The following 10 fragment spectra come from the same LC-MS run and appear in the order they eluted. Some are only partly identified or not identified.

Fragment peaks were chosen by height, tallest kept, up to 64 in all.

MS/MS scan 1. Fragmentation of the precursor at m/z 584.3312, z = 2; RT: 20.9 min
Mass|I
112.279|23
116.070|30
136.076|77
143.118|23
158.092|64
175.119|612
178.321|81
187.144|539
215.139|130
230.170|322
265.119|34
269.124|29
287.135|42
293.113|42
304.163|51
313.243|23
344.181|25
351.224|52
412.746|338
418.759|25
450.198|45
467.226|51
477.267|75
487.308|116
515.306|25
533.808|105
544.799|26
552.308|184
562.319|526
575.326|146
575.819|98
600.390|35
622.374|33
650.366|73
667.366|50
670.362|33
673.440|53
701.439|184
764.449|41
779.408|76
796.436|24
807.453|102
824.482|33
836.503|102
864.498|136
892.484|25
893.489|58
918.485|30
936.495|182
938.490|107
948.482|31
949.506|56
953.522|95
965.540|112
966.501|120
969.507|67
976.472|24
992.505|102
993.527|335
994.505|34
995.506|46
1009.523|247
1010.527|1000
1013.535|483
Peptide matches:
  TLEK[TMT6plex]YER	0.99
Bonds covered: 6 of 6; Measured neutral mass: 1166.648 Da
Matched peaks: 136.076 imm(Y), 158.092 y1-NH3, 175.119 y1, 187.144 a2, 215.139 b2, 230.170 intact tag, 265.119 int. YE-CO, 287.135 y2-NH3, 293.113 int. YE, 304.163 y2, 344.181 b3, 351.224 b4 2+, 412.746 y4 2+, 450.198 y3-NH3, 467.226 y3, 477.267 y5 2+, 487.308 int. EK[TMT6plex], 533.808 y6 2+, 575.326 parent-H2O 2+, 575.819 parent-NH3 2+, 600.390 int. LEK[TMT6plex], 650.366 int. EK[TMT6plex]Y, 673.440 a4, 701.439 b4, 779.408 int. EK[TMT6plex]YE, 807.453 y4-NH3, 824.482 y4, 836.503 a5, 864.498 b5, 936.495 y5-NH3, 953.522 y5

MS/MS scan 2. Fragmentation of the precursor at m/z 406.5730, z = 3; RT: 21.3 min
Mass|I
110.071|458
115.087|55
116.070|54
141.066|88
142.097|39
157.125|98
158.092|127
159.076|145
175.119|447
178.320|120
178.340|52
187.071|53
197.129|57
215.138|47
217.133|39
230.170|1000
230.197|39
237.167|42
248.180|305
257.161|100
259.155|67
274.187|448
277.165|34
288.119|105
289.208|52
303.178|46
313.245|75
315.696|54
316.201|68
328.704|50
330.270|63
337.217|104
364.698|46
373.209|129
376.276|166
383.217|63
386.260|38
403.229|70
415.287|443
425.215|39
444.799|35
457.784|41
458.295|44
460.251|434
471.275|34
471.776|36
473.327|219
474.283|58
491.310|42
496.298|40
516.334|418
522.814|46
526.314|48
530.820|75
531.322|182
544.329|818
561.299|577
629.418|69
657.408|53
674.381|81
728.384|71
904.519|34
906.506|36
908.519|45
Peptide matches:
  K[TMT6plex]GEITGEVR	0.98
Bonds covered: 7 of 8; Measured neutral mass: 1216.697 Da
Matched peaks: 141.066 int. TG-H2O, 158.092 y1-NH3, 159.076 int. TG, 175.119 y1, 187.071 int. GE, 197.129 int. IT-H2O, 215.138 int. IT, 230.170 intact tag, 257.161 y2-NH3, 274.187 y2, 288.119 int. TGE, 330.270 a1, 403.229 y3, 415.287 b2, 460.251 y4, 516.334 a3, 526.314 b3-H2O, 544.329 b3, 561.299 y5, 629.418 a4, 657.408 b4, 674.381 y6

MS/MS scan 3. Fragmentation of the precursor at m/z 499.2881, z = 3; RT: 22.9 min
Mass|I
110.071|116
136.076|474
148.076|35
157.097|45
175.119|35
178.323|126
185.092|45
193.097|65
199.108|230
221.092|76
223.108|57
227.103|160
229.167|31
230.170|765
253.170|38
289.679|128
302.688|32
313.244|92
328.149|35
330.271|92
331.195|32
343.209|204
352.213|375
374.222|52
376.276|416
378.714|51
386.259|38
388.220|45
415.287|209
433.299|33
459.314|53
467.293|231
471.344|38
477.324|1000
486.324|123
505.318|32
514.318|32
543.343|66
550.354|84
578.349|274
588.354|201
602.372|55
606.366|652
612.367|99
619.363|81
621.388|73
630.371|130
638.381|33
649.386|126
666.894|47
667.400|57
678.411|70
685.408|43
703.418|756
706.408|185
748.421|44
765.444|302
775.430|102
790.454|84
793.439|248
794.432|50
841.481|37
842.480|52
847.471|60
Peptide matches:
  YGK[TMT6plex]AGSPETK[TMT6plex]	0.99
Bonds covered: 9 of 9; Protein: LIM domain only protein 7 (LMO7, Q8WWI1); Measured neutral mass: 1494.842 Da
Matched peaks: 136.076 imm(Y), 157.097 int. SP-CO, 185.092 int. SP, 193.097 a2, 199.108 int. PE-CO, 221.092 b2, 227.103 int. PE, 230.170 intact tag, 289.679 b3 2+, 328.149 int. PET, 343.209 y4-H2O 2+, 352.213 y4 2+, 376.276 y1, 388.220 b6-H2O 2+, 415.287 int. GK[TMT6plex], 459.314 y2-H2O, 477.324 y2, 486.324 int. GK[TMT6plex]A, 543.343 int. GK[TMT6plex]AG, 550.354 a3, 578.349 b3, 588.354 y3-H2O, 606.366 y3, 621.388 a4, 638.381 y8 2+, 649.386 b4, 666.894 y9 2+, 667.400 y9 2+ 13C, 678.411 a5, 685.408 y4-H2O, 703.418 y4, 706.408 b5, 765.444 a6, 775.430 b6-H2O, 790.454 y5, 793.439 b6, 847.471 y6

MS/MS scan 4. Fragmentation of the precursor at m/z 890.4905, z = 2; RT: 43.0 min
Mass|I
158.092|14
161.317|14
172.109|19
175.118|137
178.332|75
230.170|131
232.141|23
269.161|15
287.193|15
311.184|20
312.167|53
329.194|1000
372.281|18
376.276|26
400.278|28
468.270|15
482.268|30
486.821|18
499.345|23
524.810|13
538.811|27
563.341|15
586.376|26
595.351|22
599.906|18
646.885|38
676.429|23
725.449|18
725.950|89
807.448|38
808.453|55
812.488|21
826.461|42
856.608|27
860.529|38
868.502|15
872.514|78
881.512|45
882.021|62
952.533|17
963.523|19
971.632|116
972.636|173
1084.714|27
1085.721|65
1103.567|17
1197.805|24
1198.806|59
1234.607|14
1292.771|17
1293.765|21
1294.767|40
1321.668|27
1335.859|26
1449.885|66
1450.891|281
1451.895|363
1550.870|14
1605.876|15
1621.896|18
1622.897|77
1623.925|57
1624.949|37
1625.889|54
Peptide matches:
  TK[TMT6plex]FGYHIIMVEGR	0.70
  none of these	0.30
Measured neutral mass: 1778.966 Da
Matched peaks: 158.092 y1-NH3, 175.118 y1, 230.170 intact tag, 232.141 y2, 482.268 b6 2+, 538.811 b7 2+, 595.351 b8 2+, 808.453 b5-H2O, 826.461 b5, 963.523 b6, 1321.668 y11, 1605.876 b12

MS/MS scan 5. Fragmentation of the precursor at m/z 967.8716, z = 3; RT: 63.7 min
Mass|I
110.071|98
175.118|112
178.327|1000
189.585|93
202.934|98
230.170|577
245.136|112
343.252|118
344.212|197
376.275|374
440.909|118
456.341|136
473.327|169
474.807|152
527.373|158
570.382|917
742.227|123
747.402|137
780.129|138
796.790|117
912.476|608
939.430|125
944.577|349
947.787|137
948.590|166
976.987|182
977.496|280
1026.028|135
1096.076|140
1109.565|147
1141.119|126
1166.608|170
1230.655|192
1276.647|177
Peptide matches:
  [TMT6plex]-NVFEETSVK[TMT6plex]SEDEPPALPPK[TMT6plex] via the M+1 peak	0.80
  none of these	0.20
Measured neutral mass: 2900.593 Da (M+1 peak)
Matched peaks: 230.170 intact tag, 344.212 b1, 376.275 y1, 473.327 y2, 474.807 y7 2+, 570.382 y3, 912.476 b12 2+, 976.987 b13 2+, 977.496 b13 2+ 13C, 1109.565 b16 2+

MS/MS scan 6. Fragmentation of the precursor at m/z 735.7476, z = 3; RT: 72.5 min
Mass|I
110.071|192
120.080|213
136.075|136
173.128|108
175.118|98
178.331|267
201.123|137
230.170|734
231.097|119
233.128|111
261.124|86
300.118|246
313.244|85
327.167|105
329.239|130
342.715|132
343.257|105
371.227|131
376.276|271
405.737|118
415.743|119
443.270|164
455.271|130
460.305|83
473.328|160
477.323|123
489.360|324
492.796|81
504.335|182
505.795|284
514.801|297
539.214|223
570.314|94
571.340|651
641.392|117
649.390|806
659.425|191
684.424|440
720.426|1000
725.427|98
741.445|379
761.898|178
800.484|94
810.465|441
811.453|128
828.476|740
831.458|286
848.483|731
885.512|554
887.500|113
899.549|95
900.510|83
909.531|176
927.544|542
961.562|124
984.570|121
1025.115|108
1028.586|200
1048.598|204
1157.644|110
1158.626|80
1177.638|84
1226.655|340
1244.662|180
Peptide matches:
  [TMT6plex]-VNQIGSVTESLQAC[Carbamidomethyl]K[TMT6plex]L	0.65
  [TMT6plex]-VNQIGSVTESIQAC[Carbamidomethyl]K[TMT6plex]L	0.35
I/L variants: identical fragment masses.
Measured neutral mass: 2204.221 Da
Matched peaks (top candidate): 173.128 int. VT-CO, 201.123 int. VT, 230.170 intact tag, 231.097 int. TE, 329.239 b1, 489.360 y2, 571.340 b3, 649.390 y3, 684.424 b4, 720.426 y4, 741.445 b5, 800.484 a6, 810.465 b6-H2O, 811.453 b6-NH3, 828.476 b6, 831.458 y5-NH3, 848.483 y5, 899.549 a7, 909.531 b7-H2O, 927.544 b7, 961.562 y6, 1028.586 b8, 1048.598 y7, 1157.644 b9, 1177.638 y8, 1226.655 b10-H2O, 1244.662 b10

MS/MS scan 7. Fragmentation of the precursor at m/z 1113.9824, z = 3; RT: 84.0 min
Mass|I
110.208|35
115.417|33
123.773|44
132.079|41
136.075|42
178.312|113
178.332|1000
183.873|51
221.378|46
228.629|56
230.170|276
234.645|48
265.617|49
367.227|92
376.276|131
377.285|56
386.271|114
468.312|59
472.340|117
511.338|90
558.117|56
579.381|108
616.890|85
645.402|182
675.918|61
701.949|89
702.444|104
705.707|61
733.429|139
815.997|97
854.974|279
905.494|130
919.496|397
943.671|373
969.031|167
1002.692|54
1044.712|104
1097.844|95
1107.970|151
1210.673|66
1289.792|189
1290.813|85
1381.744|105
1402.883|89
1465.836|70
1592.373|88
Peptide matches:
  [TMT6plex]-RPNVVLLLTDDQDEVLGGMTPLK[TMT6plex]K[TMT6plex] via the M+1 peak	0.99
Bonds covered: 12 of 23; Protein: N-acetylglucosamine-6-sulfatase (GNS, P15586); Measured neutral mass: 3338.925 Da (M+1 peak)
Matched peaks: 230.170 intact tag, 376.276 y1, 386.271 b1, 472.340 y4 2+, 511.338 b7 2+, 579.381 y6-H2O 2+, 616.890 y7 2+, 645.402 y8 2+, 675.918 b10 2+, 701.949 y9 2+, 733.429 b11 2+, 815.997 y11 2+, 854.974 b13 2+, 919.496 b14 2+, 943.671 y4, 969.031 b15 2+, 1044.712 y5, 1107.970 parent-NH3 3+, 1289.792 y8, 1402.883 y9, 1465.836 b11

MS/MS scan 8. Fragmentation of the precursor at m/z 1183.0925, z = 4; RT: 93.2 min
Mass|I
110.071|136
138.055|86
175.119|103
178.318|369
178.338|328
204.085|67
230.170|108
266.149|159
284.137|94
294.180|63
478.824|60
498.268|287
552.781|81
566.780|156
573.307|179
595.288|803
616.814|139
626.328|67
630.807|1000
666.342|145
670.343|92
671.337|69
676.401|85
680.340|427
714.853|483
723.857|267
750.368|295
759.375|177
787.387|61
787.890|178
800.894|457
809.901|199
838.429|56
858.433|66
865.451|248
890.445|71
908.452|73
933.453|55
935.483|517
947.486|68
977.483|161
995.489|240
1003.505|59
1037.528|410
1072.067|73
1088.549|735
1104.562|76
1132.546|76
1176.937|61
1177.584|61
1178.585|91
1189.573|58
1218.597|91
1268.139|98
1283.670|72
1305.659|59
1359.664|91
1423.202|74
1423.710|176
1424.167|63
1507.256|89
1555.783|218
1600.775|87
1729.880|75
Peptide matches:
  [TMT6plex]-DLDFSTSHGAVSATPPAPTLVSGDPWYPWYNWK[TMT6plex]QPPER via the M+1 peak	0.90
Bonds covered: 17 of 37; Protein: Small ribosomal subunit protein mS40 (MRPS18B, Q9Y676); Measured neutral mass: 4728.341 Da (M+1 peak)
Matched peaks: 110.071 imm(H), 175.119 y1, 230.170 intact tag, 266.149 int. PPA, 284.137 int. PW, 498.268 y4, 566.780 b8 2+, 573.307 b3, 595.288 b9 2+, 626.328 y5, 630.807 b10 2+, 671.337 b11-H2O 2+, 680.340 b11 2+, 714.853 b12-H2O 2+, 723.857 b12 2+, 750.368 b13-H2O 2+, 759.375 b13 2+, 800.894 b14-H2O 2+, 809.901 b14 2+, 858.433 b15 2+, 865.451 y11 2+, 890.445 b6-H2O, 908.452 b6, 933.453 b17-H2O 2+, 977.483 b7-H2O, 995.489 b7, 1037.528 y24 3+, 1088.549 y14 2+, 1132.546 b8, 1178.585 parent-NH3 4+, 1189.573 b9, 1268.139 b24-H2O 2+, 1359.664 b11, 1423.202 y21 2+, 1423.710 y21 2+ 13C, 1507.256 y23 2+, 1555.783 y24 2+, 1600.775 b14-H2O, 1729.880 y11

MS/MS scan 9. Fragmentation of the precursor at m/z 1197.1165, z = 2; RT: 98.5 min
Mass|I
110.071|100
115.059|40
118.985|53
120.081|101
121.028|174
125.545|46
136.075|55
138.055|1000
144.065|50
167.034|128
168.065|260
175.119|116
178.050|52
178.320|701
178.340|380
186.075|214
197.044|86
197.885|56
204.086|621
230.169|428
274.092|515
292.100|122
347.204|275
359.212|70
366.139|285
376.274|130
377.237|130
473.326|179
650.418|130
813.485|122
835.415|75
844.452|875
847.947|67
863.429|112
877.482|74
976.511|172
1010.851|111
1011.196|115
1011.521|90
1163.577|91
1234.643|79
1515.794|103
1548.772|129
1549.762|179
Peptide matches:
  [TMT6plex]-FGPC[Carbamidomethyl]ATLWASLDPVSVDTAR via the M+1 peak	0.80
  none of these	0.20
Measured neutral mass: 2392.218 Da (M+1 peak)
Matched peaks: 120.081 imm(F), 175.119 y1, 230.169 intact tag, 347.204 y3, 377.237 b1, 844.452 y8, 863.429 b6, 976.511 b7, 1548.772 b12, 1549.762 b12 13C

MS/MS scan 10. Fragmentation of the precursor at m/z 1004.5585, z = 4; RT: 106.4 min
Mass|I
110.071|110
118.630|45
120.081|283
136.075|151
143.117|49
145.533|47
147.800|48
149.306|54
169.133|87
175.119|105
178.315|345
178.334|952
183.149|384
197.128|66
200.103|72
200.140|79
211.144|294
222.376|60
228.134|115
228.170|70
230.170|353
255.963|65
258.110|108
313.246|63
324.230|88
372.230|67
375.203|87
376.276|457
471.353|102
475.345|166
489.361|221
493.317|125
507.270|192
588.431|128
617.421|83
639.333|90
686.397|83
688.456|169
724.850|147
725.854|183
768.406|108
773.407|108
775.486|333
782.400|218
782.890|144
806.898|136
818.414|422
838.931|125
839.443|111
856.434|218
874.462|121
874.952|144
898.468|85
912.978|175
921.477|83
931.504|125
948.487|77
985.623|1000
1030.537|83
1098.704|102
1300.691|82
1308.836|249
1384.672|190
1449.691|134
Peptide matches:
  ESQAK[TMT6plex]EQYEQILAFVQGTVAEGAPIIPISAQLK[TMT6plex]	0.90
Bonds covered: 13 of 32; Protein: Eukaryotic translation initiation factor 2 subunit 3 (EIF2S3, P41091); Measured neutral mass: 4014.205 Da
Matched peaks: 120.081 imm(F), 136.075 imm(Y), 230.170 intact tag, 258.110 int. AEG, 324.230 int. PII, 375.203 int. FVQ, 376.276 y1, 471.353 y2-H2O, 489.361 y2, 493.317 y7 2+, 617.421 y3, 688.456 y4, 725.854 b10 2+, 775.486 y5, 782.400 b11 2+, 838.931 b12 2+, 874.462 b13 2+, 985.623 y7, 1030.537 b7, 1098.704 y8, 1308.836 y10

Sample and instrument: Organism: Homo sapiens. Conditions of this sample: material: cultured cells. Digested with trypsin. Spectra from Orbitrap Fusion Lumos, fragmentation method HCD.